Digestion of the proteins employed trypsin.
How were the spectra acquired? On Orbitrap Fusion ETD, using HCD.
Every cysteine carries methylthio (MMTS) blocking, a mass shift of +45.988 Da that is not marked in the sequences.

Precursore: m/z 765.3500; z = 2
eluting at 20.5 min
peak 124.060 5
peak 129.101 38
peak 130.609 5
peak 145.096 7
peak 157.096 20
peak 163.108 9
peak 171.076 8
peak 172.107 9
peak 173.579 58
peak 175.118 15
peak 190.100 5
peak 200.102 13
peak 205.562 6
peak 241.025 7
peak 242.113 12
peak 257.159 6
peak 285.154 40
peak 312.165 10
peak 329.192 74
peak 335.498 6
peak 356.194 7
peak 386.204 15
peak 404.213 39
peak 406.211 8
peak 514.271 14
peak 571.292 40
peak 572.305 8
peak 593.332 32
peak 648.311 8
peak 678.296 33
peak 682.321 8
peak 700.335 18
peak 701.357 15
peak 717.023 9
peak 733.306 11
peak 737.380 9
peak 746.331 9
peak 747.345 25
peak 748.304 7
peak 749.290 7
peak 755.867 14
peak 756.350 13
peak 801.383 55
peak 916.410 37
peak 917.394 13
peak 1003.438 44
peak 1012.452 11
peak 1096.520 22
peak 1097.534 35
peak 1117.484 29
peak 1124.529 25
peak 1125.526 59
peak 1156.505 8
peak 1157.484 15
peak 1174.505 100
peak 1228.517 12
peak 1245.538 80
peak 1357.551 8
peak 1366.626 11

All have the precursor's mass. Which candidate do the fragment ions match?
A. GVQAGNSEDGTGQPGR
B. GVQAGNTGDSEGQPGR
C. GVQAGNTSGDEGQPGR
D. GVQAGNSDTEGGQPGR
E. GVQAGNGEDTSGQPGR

D, which is GVQAGNSDTEGGQPGR. Compare the matched b and y ions: 11 for A, 10 for B, 10 for C, 14 for D and 10 for E.

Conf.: almost certain, 99%
Explained peaks: a2 129.101, b2 157.096, internal QA-CO 172.107, y1 175.118, internal QA 200.102, a3 257.159, b3 285.154, y3-NH3 312.165, y3 329.192, b4 356.194, y5 514.271, y6 571.292, y14-H2O 2+ 678.296, y7-H2O 682.321, y7 700.335, parent-H2O 2+ 756.350, y8 801.383, y9 916.410, y10 1003.438, y11 1117.484, y12-NH3 1157.484, y12 1174.505, y13-NH3 1228.517, y13 1245.538